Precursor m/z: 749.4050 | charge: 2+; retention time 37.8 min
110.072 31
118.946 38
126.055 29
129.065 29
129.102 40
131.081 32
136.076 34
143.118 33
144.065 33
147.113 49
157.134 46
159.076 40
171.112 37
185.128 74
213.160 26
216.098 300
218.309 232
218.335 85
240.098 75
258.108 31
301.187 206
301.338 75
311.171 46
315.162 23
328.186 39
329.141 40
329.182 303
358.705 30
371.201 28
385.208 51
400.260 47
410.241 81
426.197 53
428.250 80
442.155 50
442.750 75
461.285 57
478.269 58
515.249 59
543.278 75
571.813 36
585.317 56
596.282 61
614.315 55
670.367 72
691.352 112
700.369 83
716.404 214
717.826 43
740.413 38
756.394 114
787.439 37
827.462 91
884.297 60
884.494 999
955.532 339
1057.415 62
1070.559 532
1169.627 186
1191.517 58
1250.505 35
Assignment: SAGLVDAPAPSAASRK, very strong, 99%
PTMs: none | Intensity explained: 68% | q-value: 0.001 | From protein: Synapsin-2 (Syn2, Q64332) | Protein's organism: Mus musculus | Measured neutral mass: 1496.795 Da | Cleavage: one end was not made by the enzyme | Stretches of unproven order: S1-A2, P10-A12, A13-R15
Peak annotations:
m/z 884.49: y9
m/z 1070.56: y11
m/z 955.53: y10
m/z 329.18: b4
m/z 216.10: b3
m/z 716.40: y7
m/z 301.19: a4
m/z 1169.63: y12
m/z 410.24: b5-H2O
m/z 428.25: b5
m/z 543.28: b6
m/z 442.75: y9(2+)
m/z 670.37: y14(2+)
m/z 478.27: y10(2+)
m/z 461.29: y4
m/z 585.32: y12(2+)
m/z 614.32: b7
m/z 385.21: GLVD internal
m/z 147.11: y1
m/z 311.17: b4-H2O
m/z 159.08: b2
m/z 129.10: y1-H2O
m/z 328.19: LVD internal
m/z 787.44: y8
m/z 171.11: GL internal
m/z 143.12: GL-CO internal
m/z 131.08: a2
m/z 129.07: AG internal
m/z 213.16: LV internal

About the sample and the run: Organism: Mus musculus. Conditions of this sample: strain: C57BL/10J; extract: SDS lysate, MED FASP LysC and trypsin digest. The digestion used trypsin. Acquired on Q Exactive HF with HCD.